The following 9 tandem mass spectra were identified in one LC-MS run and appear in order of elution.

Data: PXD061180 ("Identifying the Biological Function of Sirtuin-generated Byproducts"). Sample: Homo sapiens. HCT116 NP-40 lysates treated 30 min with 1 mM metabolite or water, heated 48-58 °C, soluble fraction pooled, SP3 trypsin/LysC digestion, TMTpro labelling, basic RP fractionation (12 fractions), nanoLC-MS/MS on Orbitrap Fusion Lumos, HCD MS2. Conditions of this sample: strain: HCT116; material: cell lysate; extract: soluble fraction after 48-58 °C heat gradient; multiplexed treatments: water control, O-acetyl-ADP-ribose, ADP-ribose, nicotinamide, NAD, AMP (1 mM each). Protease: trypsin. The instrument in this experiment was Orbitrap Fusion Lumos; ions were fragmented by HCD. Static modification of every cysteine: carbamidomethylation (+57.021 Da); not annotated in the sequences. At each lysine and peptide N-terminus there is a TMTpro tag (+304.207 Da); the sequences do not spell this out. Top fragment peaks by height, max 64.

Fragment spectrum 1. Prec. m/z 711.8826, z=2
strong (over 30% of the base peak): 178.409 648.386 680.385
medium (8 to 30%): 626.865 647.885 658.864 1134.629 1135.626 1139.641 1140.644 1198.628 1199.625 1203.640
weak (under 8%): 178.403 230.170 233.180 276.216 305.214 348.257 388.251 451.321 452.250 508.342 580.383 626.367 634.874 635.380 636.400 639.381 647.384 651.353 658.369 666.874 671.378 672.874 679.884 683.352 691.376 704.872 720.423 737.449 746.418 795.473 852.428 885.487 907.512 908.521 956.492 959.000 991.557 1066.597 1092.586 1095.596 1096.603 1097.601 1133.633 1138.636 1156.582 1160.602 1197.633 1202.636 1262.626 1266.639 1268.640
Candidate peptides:
1) M(ox)SM(ox)TGAGK | fairly confident, 90%
Cleavages seen: 5 of 7
Protein: Histone-lysine N-methyltransferase EHMT2 (EHMT2, Q96KQ7)
Location: 132-139
Assignments:
ion	m/z
intact tag	305.214
y1+	451.321
b1+	452.250
y2+	508.342
y4+	636.400
prec-CH4SO++	679.884
y5-NH3+	720.423
y5+	737.449
y7-CH4SO+	907.512

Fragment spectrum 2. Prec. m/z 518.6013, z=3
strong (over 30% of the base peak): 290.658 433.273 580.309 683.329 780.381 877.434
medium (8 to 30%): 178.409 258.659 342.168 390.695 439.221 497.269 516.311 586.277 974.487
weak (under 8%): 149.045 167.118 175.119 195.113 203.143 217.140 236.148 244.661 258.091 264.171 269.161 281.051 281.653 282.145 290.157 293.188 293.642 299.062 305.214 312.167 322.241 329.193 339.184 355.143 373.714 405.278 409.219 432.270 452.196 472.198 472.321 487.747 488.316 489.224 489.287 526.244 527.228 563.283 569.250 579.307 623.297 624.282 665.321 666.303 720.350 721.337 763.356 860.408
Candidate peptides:
1) QM(ox)PPPPPCPGR | confident, 99%
Cleavages seen: 9 of 10
Protein: SHC-transforming protein 1 (SHC1, P29353)
Location: 409-419
Assignments:
ion	m/z
PP-CO internal	167.118
y1+	175.119
PP internal	195.113
PC internal	258.091
y5++	293.642
intact tag	305.214
y3-NH3+	312.167
y3+	329.193
y6++	342.168
PPC internal	355.143
y7++	390.695
a1+	405.278
b1+	433.273
y8++	439.221
PPPC internal	452.196
y4-NH3+	472.198
y9++	487.747
y4+	489.224
prec-CH4SO+++	497.269
b2-CH4SO+	516.311
b2-NH3+	563.283
y5-NH3+	569.250
b2+	580.309
y5+	586.277
y6-NH3+	666.303
y6+	683.329
y7-NH3+	763.356
y7+	780.381
y8-NH3+	860.408
y8+	877.434
y9+	974.487

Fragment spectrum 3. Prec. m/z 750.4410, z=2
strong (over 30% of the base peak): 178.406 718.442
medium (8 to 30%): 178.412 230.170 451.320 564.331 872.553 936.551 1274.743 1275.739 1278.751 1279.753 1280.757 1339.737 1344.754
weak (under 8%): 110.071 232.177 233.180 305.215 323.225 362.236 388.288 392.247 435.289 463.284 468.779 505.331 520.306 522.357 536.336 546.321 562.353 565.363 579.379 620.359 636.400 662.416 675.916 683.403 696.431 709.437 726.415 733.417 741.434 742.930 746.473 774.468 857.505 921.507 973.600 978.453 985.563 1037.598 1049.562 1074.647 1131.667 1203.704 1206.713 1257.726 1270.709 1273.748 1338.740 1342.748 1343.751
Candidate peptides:
1) GTTPLM(ox)QK | confident, 99%
Cleavages seen: 6 of 7
Protein: Isoform 1AC of Catenin delta-1 (CTNND1, O60716-3)
Location: 931-938
Assignments:
ion	m/z
intact tag	305.215
b1+	362.236
a2+	435.289
y1+	451.320
b2+	463.284
y5++	468.779
a3+	536.336
b3-H2O+	546.321
y2-NH3+	562.353
b3+	564.331
y2+	579.379
y3-CH4SO+	662.416
prec-CH4SO++	718.442
y3+	726.415
prec-H2O++	741.434
a5+	746.473
b5+	774.468
b6-CH4SO+	857.505
y5-CH4SO+	872.553
b6+	921.507
y5+	936.551
y6-CH4SO+	973.600
b7-CH4SO+	985.563
y6+	1037.598
b7+	1049.562
y7-CH4SO+	1074.647

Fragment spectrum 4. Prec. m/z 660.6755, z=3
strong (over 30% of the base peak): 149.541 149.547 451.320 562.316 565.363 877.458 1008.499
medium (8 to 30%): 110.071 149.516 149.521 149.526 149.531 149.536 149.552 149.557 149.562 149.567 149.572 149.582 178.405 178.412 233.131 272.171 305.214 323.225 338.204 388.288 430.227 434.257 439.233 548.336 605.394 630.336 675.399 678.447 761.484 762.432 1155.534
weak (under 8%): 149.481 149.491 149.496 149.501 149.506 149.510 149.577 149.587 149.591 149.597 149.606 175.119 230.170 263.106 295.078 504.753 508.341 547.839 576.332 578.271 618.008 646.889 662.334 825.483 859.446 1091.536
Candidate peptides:
1) EQLSDMM(ox)M(ox)INK | confident, 99%
Cleavages seen: 10 of 10
Protein: Ras GTPase-activating-like protein IQGAP1 (IQGAP1, P46940)
Location: 943-953
Assignments:
ion	m/z
intact tag	305.214
b1+	434.257
y1+	451.320
y2-NH3+	548.336
b2+	562.316
y2+	565.363
b3+	675.399
y3+	678.447
y4-CH4SO+	761.484
b4+	762.432
y4+	825.483
b5-H2O+	859.446
b5+	877.458
b6+	1008.499
b7-CH4SO+	1091.536
b7+	1155.534

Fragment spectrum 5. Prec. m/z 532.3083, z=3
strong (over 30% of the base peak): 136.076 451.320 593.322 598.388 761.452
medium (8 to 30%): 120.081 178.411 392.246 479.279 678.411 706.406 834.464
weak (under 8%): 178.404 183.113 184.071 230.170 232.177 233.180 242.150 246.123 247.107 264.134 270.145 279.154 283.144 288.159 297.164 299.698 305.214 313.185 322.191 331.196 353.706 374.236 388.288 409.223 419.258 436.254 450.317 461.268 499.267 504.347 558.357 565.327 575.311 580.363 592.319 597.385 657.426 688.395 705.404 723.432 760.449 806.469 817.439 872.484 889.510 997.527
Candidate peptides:
1) SSNLQYFK | confident, 99%
Cleavages seen: 7 of 7
Protein: Huntingtin-interacting protein 1 (HIP1, O00291)
Location: 276-283
Assignments:
ion	m/z
imm F	120.081
imm Y	136.076
LQ internal	242.150
y2++	299.698
intact tag	305.214
b1+	392.246
y1+	451.320
b2-H2O+	461.268
b2+	479.279
a3+	565.327
b3-H2O+	575.311
b3+	593.322
y2+	598.388
a4+	678.411
b4-H2O+	688.395
b4+	706.406
y3+	761.452
a5+	806.469
b5-NH3+	817.439
b5+	834.464
y4-NH3+	872.484
y4+	889.510
b6+	997.527

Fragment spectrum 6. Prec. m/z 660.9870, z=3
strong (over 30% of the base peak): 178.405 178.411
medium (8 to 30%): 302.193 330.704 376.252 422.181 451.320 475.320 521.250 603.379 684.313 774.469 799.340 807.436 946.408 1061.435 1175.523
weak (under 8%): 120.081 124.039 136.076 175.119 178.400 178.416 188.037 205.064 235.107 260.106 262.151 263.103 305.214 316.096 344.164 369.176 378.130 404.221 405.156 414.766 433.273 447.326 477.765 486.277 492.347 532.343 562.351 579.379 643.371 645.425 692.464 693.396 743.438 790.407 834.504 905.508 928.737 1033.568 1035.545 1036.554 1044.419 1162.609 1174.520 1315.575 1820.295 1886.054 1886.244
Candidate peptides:
1) AVQGM(ox)LDFDYVCSR | confident, 99%
Cleavages seen: 12 of 13
Protein: ATP-citrate synthase (ACLY, P53396)
Location: 508-521
Assignments:
ion	m/z
imm F	120.081
imm Y	136.076
y1+	175.119
y2+	262.151
intact tag	305.214
b1+	376.252
DFD internal	378.130
y3-NH3+	405.156
y3+	422.181
a2+	447.326
b2+	475.320
y4+	521.250
b3+	603.379
b4-NH3+	643.371
y5+	684.313
b5-CH4SO+	743.438
b5-NH3+	790.407
y6+	799.340
b5+	807.436
y7+	946.408
b7+	1035.545
b7+ 13C	1036.554
y8-NH3+	1044.419
y8+	1061.435
y9+	1174.520
y9+ 13C	1175.523

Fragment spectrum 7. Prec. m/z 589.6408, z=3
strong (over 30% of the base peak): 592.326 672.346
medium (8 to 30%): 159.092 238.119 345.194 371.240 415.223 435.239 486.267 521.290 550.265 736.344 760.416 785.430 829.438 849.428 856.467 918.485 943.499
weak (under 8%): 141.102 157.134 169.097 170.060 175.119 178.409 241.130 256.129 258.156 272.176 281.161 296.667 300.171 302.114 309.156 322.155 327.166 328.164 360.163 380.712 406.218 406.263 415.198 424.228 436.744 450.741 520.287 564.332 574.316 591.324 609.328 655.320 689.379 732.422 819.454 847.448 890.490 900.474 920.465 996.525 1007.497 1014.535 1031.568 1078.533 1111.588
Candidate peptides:
1) TDAPASALWDIM(ox)R | confident, 99%
Cleavages seen: 12 of 12
Protein: tRNA (guanine(26)-N(2))-dimethyltransferase (TRMT1, Q9NXH9)
Location: 488-500
Assignments:
ion	m/z
AP-CO internal	141.102
imm W	159.092
AP internal	169.097
y1+	175.119
PAS-H2O internal	238.119
PAS internal	256.129
y2-CH4SO+	258.156
LW-CO internal	272.176
LW internal	300.171
WD internal	302.114
y2+	322.155
APAS internal	327.166
y5-NH3++	360.163
y3-CH4SO+	371.240
b1+	406.263
LWD internal	415.198
y3+	435.239
y4-CH4SO+	486.267
b2+	521.290
y4+	550.265
a3+	564.332
b3-H2O+	574.316
b3+	592.326
y5-CH4SO+	672.346
b4+	689.379
a5+	732.422
y5+	736.344
b5+	760.416
y6-CH4SO+	785.430
a6+	819.454
b6-H2O+	829.438
b6+	847.448
y6+	849.428
y7-CH4SO+	856.467
a7+	890.490
b7-H2O+	900.474
b7+	918.485
y7+	920.465
y8-CH4SO+	943.499
y8+	1007.497
y9-CH4SO+	1014.535
b8+	1031.568
y9+	1078.533
y10-CH4SO+	1111.588

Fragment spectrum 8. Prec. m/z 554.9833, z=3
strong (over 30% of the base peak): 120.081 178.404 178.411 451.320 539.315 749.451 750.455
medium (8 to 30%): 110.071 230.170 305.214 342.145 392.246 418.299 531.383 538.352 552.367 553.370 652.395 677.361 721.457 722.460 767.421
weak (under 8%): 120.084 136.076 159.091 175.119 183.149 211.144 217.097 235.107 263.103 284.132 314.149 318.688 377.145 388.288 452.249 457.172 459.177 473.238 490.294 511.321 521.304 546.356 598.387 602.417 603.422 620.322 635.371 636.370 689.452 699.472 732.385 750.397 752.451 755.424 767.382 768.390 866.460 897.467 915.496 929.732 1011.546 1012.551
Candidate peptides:
1) SFPLFDNSK | confident, 99%
Cleavages seen: 8 of 8
Protein: Protein FAM83B (FAM83B, Q5T0W9)
Location: 664-672
Assignments:
ion	m/z
imm F	120.081
PL-CO internal	183.149
PL internal	211.144
FD-CO internal	235.107
FD internal	263.103
intact tag	305.214
FDN internal	377.145
b1+	392.246
y1+	451.320
PLFD internal	473.238
a2+	511.321
b2-H2O+	521.304
y2+	538.352
b2+	539.315
y3-NH3+	635.371
b3+	636.370
y3+	652.395
a4+	721.457
b4+	749.451
y4-NH3+	750.397
y4+	767.421
y5-NH3+	897.467
b6+	1011.546
b6+ 13C	1012.551

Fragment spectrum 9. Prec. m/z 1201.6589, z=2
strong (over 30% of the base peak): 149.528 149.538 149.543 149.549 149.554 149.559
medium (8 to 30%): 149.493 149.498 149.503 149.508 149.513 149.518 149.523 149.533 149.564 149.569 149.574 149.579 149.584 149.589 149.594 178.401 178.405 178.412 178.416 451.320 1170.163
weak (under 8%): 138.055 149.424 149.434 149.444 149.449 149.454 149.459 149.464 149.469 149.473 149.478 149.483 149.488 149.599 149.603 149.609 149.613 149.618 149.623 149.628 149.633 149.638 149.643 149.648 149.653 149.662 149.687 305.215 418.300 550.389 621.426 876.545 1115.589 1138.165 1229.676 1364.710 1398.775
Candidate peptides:
1) LEEM(ox)INELAVAM(ox)TAVK | fairly confident, 90%
Cleavages seen: 4 of 15
Protein: Transmembrane emp24 domain-containing protein 2 (TMED2, Q15363)
Location: 130-145
Assignments:
ion	m/z
intact tag	305.215
b1+	418.300
y1+	451.320
y2+	550.389
y3+	621.426
y6-CH4SO+	876.545
b7-CH4SO+	1115.589
b10-CH4SO+	1398.775